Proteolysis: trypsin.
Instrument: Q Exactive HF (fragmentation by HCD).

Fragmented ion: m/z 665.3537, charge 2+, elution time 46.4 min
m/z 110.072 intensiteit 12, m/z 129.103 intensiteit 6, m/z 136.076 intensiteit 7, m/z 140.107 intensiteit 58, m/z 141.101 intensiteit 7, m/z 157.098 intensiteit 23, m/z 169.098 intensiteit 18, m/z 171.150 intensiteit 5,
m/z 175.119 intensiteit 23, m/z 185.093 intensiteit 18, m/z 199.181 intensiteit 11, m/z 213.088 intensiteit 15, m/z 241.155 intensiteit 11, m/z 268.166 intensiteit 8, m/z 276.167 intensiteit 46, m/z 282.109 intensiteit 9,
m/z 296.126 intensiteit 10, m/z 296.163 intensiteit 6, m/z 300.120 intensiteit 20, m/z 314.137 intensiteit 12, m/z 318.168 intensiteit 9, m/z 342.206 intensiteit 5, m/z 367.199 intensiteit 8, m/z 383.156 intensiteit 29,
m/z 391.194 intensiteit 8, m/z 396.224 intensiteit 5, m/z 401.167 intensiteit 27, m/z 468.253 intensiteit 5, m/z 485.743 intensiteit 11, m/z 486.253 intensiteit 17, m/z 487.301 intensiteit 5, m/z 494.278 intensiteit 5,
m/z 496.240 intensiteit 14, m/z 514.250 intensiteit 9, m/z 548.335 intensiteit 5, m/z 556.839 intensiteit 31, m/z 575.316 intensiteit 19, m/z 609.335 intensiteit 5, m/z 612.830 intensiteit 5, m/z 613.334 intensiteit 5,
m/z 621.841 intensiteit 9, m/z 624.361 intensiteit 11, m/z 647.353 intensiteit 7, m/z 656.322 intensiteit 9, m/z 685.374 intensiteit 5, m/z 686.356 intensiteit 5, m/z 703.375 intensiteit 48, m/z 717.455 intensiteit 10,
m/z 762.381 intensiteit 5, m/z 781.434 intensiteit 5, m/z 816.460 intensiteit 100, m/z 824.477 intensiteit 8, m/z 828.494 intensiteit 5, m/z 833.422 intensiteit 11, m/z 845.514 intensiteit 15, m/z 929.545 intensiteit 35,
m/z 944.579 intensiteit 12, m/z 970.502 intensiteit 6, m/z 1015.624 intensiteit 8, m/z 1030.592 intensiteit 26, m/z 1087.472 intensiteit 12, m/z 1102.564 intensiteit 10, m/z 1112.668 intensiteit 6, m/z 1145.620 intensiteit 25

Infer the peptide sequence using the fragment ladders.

Precursor at m/z 665.3537 and 2+, hence neutral mass 1328.693 Da.

The y-ion series, read from the C-terminus, with a start of 19.018 (water plus a proton):
y1 175.119: +156.101 = R
y2 276.167: +101.048 = T
y3 391.194: +115.027 = D
y(n) 575.316: +184.122 = a mass that would fit A + L/I
y(n) 703.375: +128.059 = Q
y(n) 816.460: +113.085 = L/I
y(n) 929.545: +113.085 = L/I
y(n) 1030.592: +101.047 = T
y(n) 1145.620: +115.028 = D
Subtract the last y ion from the whole peptide (MH+): 184.08 = a mass that would fit P + S

From a start of one proton (1.007), the b ions read from the N-terminal end:
b2 185.093: +184.086 = a mass that would fit P + S
b3 300.120: +115.027 = D
b4 401.167: +101.047 = T
b5 514.250: +113.083 = L/I

That gives [184.086]DTLLQ[184.122]DTR; these steps do not settle the rest. L is written for L/I.

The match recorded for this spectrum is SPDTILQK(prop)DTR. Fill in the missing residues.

The gap of 184.086 is SP, calculated 184.085.
The gap of 184.122 is K(prop), calculated 184.121.
The whole peptide comes to 1328.694 Da, against 1328.693 measured.

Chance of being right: 0.90
Matched peaks:
157.098 a2
175.119 y1
185.093 b2
213.088 internal PD
276.167 y2
282.109 b3-H2O
296.126 internal PDT-H2O
300.120 b3
314.137 internal PDT
383.156 b4-H2O
391.194 y3
401.167 b4
496.240 b5-H2O
514.250 b5
575.316 y4
612.830 y10-H2O^2
613.334 y10-H2O^2 M+1
621.841 y10^2
703.375 y5
816.460 y6
929.545 y7
1030.592 y8
1145.620 y9